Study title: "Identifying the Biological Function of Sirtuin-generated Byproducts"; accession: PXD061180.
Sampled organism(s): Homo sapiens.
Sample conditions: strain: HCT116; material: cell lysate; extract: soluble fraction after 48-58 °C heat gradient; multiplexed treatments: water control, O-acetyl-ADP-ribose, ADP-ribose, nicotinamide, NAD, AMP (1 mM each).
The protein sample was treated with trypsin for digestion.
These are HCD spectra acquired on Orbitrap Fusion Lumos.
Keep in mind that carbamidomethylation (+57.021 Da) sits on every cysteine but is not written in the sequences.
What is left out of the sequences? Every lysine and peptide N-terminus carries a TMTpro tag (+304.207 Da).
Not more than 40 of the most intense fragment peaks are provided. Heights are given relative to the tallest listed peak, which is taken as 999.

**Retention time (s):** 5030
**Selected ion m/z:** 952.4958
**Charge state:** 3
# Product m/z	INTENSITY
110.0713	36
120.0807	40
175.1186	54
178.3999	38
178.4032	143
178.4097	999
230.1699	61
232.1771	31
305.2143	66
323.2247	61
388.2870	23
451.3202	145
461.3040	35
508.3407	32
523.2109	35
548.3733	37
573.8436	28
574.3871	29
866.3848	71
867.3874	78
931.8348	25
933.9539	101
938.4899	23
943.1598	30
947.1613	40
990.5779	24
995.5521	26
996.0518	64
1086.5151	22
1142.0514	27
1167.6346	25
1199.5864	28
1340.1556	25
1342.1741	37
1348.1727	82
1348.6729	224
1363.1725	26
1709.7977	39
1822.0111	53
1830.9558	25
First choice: GVILTSDRPGVFSAGLDLTEMCGR, 90%
Molecular formula: C116[13C]7H204N32[15N]2O39S2; Monoisotopic mass: 2854.4642 Da; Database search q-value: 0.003; Source protein: Enoyl-CoA delta isomerase 1, mitochondrial (ECI1, P42126); Protein's organism: Homo sapiens; Residues whose order the peaks leave open: G1-V2, L4-D7, P9-D17, L18-E20, M21-G23
Fragment matches:
  867.3874 y7 isotope
  866.3848 y7
  305.2143 whole tag
  175.1186 y1
  120.0807 imm. F
  1709.7977 y16
  461.3040 b2
  523.2109 y4
  574.3871 b3
  573.8436 b8^2
  995.5521 b17^2
  990.5779 b7